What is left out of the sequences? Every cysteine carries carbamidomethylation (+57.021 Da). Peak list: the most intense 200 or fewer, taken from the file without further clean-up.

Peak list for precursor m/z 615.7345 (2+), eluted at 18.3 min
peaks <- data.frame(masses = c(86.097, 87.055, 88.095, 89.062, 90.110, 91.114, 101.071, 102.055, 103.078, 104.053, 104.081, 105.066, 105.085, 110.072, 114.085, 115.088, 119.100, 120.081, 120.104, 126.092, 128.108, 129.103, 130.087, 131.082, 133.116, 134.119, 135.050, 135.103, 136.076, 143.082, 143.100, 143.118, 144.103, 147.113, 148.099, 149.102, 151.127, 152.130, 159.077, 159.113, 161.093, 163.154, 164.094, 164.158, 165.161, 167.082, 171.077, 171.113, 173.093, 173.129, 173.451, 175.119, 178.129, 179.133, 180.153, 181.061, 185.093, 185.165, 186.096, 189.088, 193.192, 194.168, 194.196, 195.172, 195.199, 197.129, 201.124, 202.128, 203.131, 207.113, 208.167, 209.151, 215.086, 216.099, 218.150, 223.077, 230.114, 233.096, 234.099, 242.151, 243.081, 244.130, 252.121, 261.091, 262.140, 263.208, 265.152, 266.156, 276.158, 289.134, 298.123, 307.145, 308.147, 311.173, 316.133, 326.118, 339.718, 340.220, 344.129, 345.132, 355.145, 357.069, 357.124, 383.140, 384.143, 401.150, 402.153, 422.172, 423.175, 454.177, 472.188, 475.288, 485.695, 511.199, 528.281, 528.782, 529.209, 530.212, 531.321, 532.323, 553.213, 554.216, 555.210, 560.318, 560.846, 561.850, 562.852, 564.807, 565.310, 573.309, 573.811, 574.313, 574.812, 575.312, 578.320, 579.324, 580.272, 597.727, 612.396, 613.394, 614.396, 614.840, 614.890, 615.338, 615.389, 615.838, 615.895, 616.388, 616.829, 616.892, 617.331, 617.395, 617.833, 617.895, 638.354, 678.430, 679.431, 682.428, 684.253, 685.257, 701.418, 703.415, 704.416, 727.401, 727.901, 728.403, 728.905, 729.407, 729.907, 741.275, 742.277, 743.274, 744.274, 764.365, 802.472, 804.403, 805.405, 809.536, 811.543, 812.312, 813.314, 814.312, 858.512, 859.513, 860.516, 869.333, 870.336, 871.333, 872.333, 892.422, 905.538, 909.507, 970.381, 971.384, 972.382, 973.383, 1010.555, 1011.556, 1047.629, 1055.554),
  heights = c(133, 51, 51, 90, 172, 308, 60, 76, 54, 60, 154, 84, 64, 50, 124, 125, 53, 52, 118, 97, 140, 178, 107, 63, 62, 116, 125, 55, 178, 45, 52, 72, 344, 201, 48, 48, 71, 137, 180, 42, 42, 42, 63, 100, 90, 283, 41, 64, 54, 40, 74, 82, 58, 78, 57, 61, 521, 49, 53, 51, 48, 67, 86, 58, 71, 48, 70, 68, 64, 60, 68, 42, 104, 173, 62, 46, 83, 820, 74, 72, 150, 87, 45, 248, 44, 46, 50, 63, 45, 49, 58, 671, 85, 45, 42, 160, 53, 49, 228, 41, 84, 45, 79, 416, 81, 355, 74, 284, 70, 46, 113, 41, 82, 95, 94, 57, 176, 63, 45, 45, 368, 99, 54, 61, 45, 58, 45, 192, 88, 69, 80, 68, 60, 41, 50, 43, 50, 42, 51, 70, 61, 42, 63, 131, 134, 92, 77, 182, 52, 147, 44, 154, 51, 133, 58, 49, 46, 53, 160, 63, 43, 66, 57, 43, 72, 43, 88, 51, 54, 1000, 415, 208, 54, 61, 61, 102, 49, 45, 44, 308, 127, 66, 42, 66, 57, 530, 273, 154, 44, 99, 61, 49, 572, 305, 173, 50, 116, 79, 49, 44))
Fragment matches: 147.113 (y1 +K), 307.145 (y2 +C), 422.172 (y3 +D), 553.213 (y4 +M), 684.253 (y5 +M), 741.275 (y6 +G), 812.312 (y7 +A), 869.333 (y8 +G), 970.381 (y9 +T), 485.695 (y9^2), 261.091 (b2 +EM), 129.103 (y1-H2O), 130.087 (y1-NH3), 289.134 (y2-H2O), 243.081 (b2-H2O), 344.129 (b3-H2O), 401.150 (b4-H2O), 472.188 (b5-H2O), 529.209 (b6-H2O), 102.055 (a1), 233.096 (a2), 131.082 (internal TG-CO), 159.077 (internal TG), 230.114 (internal TGA), 104.053 (imm M), 234.099 (a2 iso1), 308.147 (y2 iso1), 345.132 (b3-H2O iso1), 402.153 (b4-H2O iso1), 423.175 (y3 iso1), 530.212 (b6-H2O iso1), 554.216 (y4 iso1), 685.257 (y5 iso1), 742.277 (y6 iso1), 743.274 (y6 iso2), 744.274 (y6 iso3), 813.314 (y7 iso1), 814.312 (y7 iso2), 870.336 (y8 iso1), 871.333 (y8 iso2), 872.333 (y8 iso3), 971.384 (y9 iso1), 972.382 (y9 iso2), 973.383 (y9 iso3)
Leading candidate: EMTGAGMMDCK
Confidence: very high, 99%
Formula: C46H79N13O18S4
Share of listed intensity explained: 43%
Backbone bonds with an ion: 9 of 10
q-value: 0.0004
Stretches of unproven order: E1-M2

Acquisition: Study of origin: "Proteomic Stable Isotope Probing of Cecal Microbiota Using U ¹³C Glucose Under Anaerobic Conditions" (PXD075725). Sample details: organism: mouse cecal microbiota; treatment: 100% U-13C glucose labelling; medium: deoxygenated M9 medium with 0.3 g/L sodium thioglycolate; setting: anaerobic incubation. Proteolysis was carried out with trypsin. Which instrument and fragmentation? Orbitrap Fusion Lumos and HCD.